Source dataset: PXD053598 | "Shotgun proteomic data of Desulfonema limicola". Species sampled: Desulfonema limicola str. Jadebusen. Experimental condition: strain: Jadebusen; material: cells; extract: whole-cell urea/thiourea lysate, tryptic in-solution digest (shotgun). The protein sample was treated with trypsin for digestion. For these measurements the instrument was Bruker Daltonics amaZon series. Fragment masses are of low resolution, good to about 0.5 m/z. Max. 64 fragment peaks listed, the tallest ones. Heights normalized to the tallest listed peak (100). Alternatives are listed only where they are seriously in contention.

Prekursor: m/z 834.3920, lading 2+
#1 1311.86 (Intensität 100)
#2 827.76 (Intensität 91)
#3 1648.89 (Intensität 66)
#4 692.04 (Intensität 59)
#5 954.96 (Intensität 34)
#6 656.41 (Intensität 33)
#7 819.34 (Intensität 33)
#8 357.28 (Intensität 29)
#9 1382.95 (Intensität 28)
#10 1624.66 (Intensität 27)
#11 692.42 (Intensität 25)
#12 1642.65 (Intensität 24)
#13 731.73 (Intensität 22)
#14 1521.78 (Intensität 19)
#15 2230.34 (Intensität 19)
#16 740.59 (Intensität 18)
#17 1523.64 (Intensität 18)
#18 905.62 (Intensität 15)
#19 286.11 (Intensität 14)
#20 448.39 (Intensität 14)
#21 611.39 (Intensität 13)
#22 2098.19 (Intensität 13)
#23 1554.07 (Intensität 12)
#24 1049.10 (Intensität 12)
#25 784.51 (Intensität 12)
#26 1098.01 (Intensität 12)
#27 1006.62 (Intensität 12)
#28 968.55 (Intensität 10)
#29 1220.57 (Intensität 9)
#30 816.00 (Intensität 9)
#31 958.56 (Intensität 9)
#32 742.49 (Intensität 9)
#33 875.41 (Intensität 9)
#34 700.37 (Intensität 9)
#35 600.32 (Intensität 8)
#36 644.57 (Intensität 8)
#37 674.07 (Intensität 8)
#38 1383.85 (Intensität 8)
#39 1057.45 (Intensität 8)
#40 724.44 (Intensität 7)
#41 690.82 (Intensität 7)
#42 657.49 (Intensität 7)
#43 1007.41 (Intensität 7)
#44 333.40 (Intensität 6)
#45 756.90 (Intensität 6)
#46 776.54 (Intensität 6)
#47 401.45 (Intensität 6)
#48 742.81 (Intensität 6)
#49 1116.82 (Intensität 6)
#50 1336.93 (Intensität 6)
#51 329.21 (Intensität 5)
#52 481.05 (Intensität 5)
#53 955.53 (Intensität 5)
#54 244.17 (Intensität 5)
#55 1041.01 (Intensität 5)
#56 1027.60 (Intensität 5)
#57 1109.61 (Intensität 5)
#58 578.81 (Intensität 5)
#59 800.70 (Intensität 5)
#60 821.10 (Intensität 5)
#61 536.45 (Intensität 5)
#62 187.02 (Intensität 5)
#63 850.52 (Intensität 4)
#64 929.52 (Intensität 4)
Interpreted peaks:
333.40 y3
448.39 y4
611.39 y5
724.44 y6
968.55 y8
1311.86 y11
656.41 y11++
1382.95 y12
692.04 y12++
187.02 b2
286.11 b3
357.28 b4
700.37 b7
1057.45 b10
1220.57 b11
1521.78 b14
536.45 b6-NH3
329.21 a4
1383.85 y12 isotope
Shortlist: {"DAVAPVFEDLYDSVK": 0.99}
Formula: C76H114N16O26 | Monoisotopic mass: 1666.8090 Da | Backbone bonds with an ion: 9 of 14 | Source protein: Ketol-acid reductoisomerase (ilvC, A0A975BA43) | Order taken from the database: D1-A2, P5-F7, E8-D9, S13-V14